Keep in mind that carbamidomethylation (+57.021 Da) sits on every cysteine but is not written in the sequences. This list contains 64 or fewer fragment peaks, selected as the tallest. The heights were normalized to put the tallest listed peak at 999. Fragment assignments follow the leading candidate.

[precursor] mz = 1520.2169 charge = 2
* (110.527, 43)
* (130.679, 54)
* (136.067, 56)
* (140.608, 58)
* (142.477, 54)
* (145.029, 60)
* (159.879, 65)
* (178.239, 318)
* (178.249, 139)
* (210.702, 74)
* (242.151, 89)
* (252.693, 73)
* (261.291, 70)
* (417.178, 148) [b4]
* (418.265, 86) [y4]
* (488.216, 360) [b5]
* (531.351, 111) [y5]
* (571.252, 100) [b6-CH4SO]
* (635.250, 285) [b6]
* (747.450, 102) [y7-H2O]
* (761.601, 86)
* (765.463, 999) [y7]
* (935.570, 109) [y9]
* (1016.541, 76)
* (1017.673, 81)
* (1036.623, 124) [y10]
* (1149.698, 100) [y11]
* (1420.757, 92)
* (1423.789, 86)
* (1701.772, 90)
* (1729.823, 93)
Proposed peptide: (-17.03)-QTGFAM(+15.99)FCSGSVQEVM(+15.99)DLTAVPHLASLK
Confidence in the match: 0.90
Other possibilities: nothing close
Mods: cyclisation to pyroglutamate on the N-terminus, oxidation on M6 and oxidation on M16
Formula: C132H207N33O43S3
Bonds covered: 9 of 27
Measured neutral mass: 3038.419 Da
Order not fixed by the main ion series: Q1-F4, F7-D17, A20-V21, P22-H23, A25-K28

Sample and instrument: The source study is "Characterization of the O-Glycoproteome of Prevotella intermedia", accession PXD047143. Sample source (organism): Prevotella intermedia ATCC 25611 = DSM 20706. The sample: strain: ATCC 25611. The protease used was trypsin. Instrument: Orbitrap Fusion Lumos; fragmentation: HCD.